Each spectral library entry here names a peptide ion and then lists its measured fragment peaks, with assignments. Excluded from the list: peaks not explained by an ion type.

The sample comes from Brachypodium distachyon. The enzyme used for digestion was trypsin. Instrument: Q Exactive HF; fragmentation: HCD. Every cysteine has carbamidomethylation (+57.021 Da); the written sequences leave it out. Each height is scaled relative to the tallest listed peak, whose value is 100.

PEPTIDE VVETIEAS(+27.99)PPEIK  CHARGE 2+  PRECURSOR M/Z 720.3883
129.102 60 y1-18
130.086 15 y1-17
147.113 32 y1
171.149 100 a2
185.092 8 internal-S(+27.99)P-28
187.144 13 internal-TI-28
197.128 7 internal-TI-18
199.144 88 b2
213.087 30 internal-S(+27.99)P
215.139 11 internal-TI
229.118 12 internal-VE
231.097 9 internal-ET
243.134 9 internal-IE
260.197 11 y2
284.124 8 internal-AS(+27.99)P
312.156 12 internal-VET-18
324.154 15 internal-PPE
326.172 13 internal-ETI-18
328.188 19 b3
330.167 8 internal-VET
344.180 10 internal-ETI
411.224 26 b4-18
429.238 20 b4
437.238 10 internal-PPEI
524.305 9 b5-18
583.345 64 y5
680.363 18 y6-18
698.373 15 y6
769.409 35 y7
880.435 18 y8-18
898.451 72 y8
1011.540 27 y9
1112.587 22 y10
1223.611 7 y11-18
1241.629 23 y11
Reliability: highly likely